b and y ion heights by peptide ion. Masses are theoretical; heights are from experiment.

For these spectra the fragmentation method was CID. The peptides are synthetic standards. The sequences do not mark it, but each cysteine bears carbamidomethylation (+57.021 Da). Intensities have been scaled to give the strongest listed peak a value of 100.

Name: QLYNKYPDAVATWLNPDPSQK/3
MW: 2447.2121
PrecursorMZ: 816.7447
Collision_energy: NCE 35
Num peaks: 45
336.172 1 y6++
362.203 3 y3
393.193 2 y7++
405.213 3 b3
449.735 2 y8++
454.237 5 b7++
459.256 39 y4
519.256 5 b4
542.775 2 y9++
547.269 4 b9++
574.283 8 y5
593.299 7 y10++
596.803 10 b10++
628.817 7 y11++
632.322 13 b11++
647.351 5 b5
671.336 80 y6
678.351 2 y12++
682.846 18 b12++
713.870 6 y13++
771.383 5 y14++
775.886 27 b13++
785.379 100 y7
810.414 4 b6
832.428 14 b14++
889.449 69 b15++
898.463 52 y8
901.441 2 y16++
907.467 2 b7
937.975 5 b16++
965.489 2 y17++
995.489 37 b17++
1022.494 5 b8
1044.015 4 b18++
1084.542 13 y9
1087.531 6 b19++
1093.531 4 b9
1104.042 7 y19++
1151.561 15 b20++
1185.590 16 y10
1192.600 7 b10
1256.627 7 y11
1263.637 5 b11
1355.695 1 y12
1364.684 3 b12

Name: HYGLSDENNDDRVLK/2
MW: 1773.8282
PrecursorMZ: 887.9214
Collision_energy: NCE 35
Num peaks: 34
301.130 51 b2
358.151 4 b3
359.265 4 y3
401.672 7 b7++
458.693 4 b8++
471.235 18 b4
515.366 44 y4
558.267 4 b5
573.228 2 b10++
609.291 4 y10++
630.393 62 y5
652.807 4 y11++
673.294 56 b6
708.792 20 b12++
709.350 4 y12++
737.860 29 y13++
745.420 7 y6
758.327 40 b13++
802.337 22 b7
814.869 100 b14++
819.392 67 y14++
859.463 13 y7
916.380 4 b8
973.506 20 y8
1030.422 7 b9
1102.549 60 y9
1145.449 60 b10
1217.576 13 y10
1260.476 47 b11
1304.608 29 y11
1416.578 7 b12
1417.692 9 y12
1474.713 58 y13
1637.777 7 y14

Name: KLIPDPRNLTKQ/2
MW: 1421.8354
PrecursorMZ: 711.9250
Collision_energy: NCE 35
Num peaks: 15
355.270 15 b3
428.754 7 y7++
534.793 5 y9++
567.350 49 b5
574.843 1 b10++
591.336 14 y10++
638.890 32 b11++
647.878 5 y11++
856.500 100 y7
1047.631 1 b9
1068.580 34 y9
1148.679 2 b10
1181.664 2 y10
1276.774 3 b11
1294.748 1 y11

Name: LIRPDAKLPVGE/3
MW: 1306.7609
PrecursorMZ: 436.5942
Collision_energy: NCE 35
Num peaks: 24
148.060 9 y1
205.082 22 y2
227.175 5 b2
298.182 3 b5++
304.150 2 y3
333.700 1 b6++
357.213 2 y7++
383.277 8 b3
397.748 5 b7++
401.203 5 y4
414.727 3 y8++
454.290 6 b8++
463.253 3 y9++
502.816 4 b9++
514.287 4 y5
541.304 51 y10++
552.350 100 b10++
580.861 41 b11++
595.356 6 b5
597.846 27 y11++
642.382 2 y6
666.393 5 b6
713.419 2 y7
794.488 1 b7

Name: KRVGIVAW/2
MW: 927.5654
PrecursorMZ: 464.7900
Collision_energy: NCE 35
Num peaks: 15
205.097 68 y1
221.150 1 b4++
276.134 53 y2
285.203 8 b2
327.227 4 b6++
362.745 43 b7++
375.203 5 y3
384.272 3 b3
400.742 2 y7++
545.308 1 y5
554.377 25 b5
644.377 5 y6
653.446 74 b6
724.483 100 b7
800.478 7 y7

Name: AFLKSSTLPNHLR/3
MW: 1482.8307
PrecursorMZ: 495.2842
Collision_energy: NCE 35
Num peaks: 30
175.119 5 y1
213.135 2 y3++
219.113 10 b2
270.156 2 y4++
288.203 7 y2
318.682 90 y5++
332.197 4 b3
368.205 1 b7++
375.224 7 y6++
424.747 1 b8++
425.262 16 y3
460.292 4 b4
469.264 4 y8++
473.274 5 b9++
512.780 17 y9++
530.295 2 b10++
539.305 16 y4
547.324 2 b5
576.828 24 y10++
598.825 4 b11++
633.370 38 y11++
634.356 5 b6
636.358 100 y5
655.367 2 b12++
706.904 2 y12++
735.404 29 b7
749.442 2 y6
848.488 24 b8
850.489 2 y7
1024.553 2 y9

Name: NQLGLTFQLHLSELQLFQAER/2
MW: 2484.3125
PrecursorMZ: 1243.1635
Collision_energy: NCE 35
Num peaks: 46
375.199 2 y3
413.214 2 b4
503.257 10 y4
526.298 3 b5
576.812 2 b10++
627.346 4 b6
633.354 1 b11++
650.326 20 y5
735.889 2 y12++
741.391 2 b13++
763.410 17 y6
774.414 3 b7
792.431 1 y13++
797.933 3 b14++
856.460 3 y14++
861.962 2 b15++
891.468 23 y7
902.473 6 b8
929.994 6 y15++
980.518 19 y16++
992.039 2 b17++
1004.552 34 y8
1015.557 9 b9
1037.060 10 y17++
1056.068 1 b18++
1065.571 32 y18++
1091.586 3 b19++
1122.113 36 y19++
1133.595 22 y9
1152.616 31 b10
1156.108 6 b20++
1186.142 5 y20++
1220.627 100 y10
1265.700 33 b11
1333.711 54 y11
1352.732 13 b12
1470.770 93 y12
1481.775 14 b13
1583.854 37 y13
1594.859 17 b14
1711.913 19 y14
1722.917 14 b15
1836.001 13 b16
1858.981 20 y15
1960.029 13 y16
1983.070 9 b17

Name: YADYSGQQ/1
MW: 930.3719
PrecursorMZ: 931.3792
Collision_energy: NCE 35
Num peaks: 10
332.156 5 y3
350.135 5 b3
419.188 25 y4
513.198 5 b4
582.252 26 y5
600.230 20 b5
657.251 5 b6
697.279 18 y6
768.316 20 y7
785.310 100 b7

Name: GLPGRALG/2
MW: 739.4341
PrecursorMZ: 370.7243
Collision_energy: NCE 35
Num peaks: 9
171.113 3 b2
189.123 2 y2
276.666 1 b6++
285.672 100 y6++
325.187 19 b4
333.208 14 b7++
342.214 1 y7++
552.325 8 b6
570.336 12 y6

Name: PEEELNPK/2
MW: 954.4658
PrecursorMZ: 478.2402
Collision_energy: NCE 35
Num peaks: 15
147.113 6 y1
227.103 37 b2
244.166 22 y2
356.145 14 b3
358.208 14 y3
365.193 8 y6++
429.714 2 y7++
471.293 69 y4
485.188 6 b4
598.272 6 b5
600.335 22 y5
712.315 12 b6
729.378 100 y6
809.368 12 b7
858.420 29 y7

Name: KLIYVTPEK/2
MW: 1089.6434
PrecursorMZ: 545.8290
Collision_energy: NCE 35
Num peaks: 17
242.186 10 b2
276.155 4 y2
355.270 19 b3
373.208 31 y3
425.239 1 y7++
472.776 3 b8++
474.256 35 y4
481.781 8 y8++
518.334 14 b4
573.324 18 y5
617.402 24 b5
718.450 21 b6
736.388 71 y6
815.503 1 b7
849.472 100 y7
944.545 18 b8
962.556 85 y8

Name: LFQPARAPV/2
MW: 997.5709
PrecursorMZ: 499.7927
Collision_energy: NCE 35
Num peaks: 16
215.139 7 y2
261.160 15 b2
286.176 6 y3
369.716 22 y7++
389.218 45 b3
441.253 15 b8++
442.277 7 y4
443.251 4 y8++
486.271 2 b4
513.314 1 y5
557.308 1 b5
610.367 100 y6
713.409 4 b6
738.426 16 y7
784.446 5 b7
881.499 2 b8